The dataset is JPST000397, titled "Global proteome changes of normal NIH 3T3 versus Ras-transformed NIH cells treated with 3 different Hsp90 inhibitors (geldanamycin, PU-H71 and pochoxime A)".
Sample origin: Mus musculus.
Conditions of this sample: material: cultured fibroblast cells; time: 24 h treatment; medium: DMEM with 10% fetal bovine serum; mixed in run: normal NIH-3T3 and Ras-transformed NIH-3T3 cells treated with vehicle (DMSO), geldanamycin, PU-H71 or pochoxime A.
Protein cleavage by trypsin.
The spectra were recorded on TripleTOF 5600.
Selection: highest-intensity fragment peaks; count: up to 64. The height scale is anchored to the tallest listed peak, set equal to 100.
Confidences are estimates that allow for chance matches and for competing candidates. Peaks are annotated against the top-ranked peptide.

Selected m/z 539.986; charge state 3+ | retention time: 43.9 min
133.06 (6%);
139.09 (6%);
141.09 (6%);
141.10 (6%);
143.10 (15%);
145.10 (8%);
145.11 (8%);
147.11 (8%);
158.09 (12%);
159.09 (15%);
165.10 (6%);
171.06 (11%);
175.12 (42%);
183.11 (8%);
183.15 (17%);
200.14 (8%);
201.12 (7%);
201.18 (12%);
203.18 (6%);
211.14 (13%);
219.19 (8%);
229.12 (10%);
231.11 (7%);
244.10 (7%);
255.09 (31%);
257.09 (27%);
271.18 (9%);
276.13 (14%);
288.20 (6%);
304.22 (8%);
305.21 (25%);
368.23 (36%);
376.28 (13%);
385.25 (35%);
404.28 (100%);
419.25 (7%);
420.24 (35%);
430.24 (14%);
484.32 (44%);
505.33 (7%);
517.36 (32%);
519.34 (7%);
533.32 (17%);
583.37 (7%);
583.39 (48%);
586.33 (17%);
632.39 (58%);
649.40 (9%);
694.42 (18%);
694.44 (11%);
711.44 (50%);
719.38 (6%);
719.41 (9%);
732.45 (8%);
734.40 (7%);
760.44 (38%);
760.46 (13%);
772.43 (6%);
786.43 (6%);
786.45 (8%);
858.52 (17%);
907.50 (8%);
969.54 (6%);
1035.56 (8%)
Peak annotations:
y1: 175.12
y2: 288.20
y3: 385.25
y4: 484.32
y5: 583.39
y6: 711.44
y7: 858.52
b1: 404.28
b2: 517.36
b3: 632.39
b4: 760.44
b5: 907.50
b6: 1035.56
y1-NH3: 158.09
y2-NH3: 271.18
y3-NH3: 368.23
y6-NH3: 694.42
y8-NH3: 969.54
a1: 376.28
a4: 732.45
PL-CO internal: 183.15
PL internal: 211.14
QF internal: 276.13
intact tag: 305.21
Suggested sequence: (+304.21)-VLDQFQVVPLR (confidence 0.99)
Protein match: VPS10 domain-containing receptor SorCS2 (Sorcs2, Q9EPR5)
Organism: Mus musculus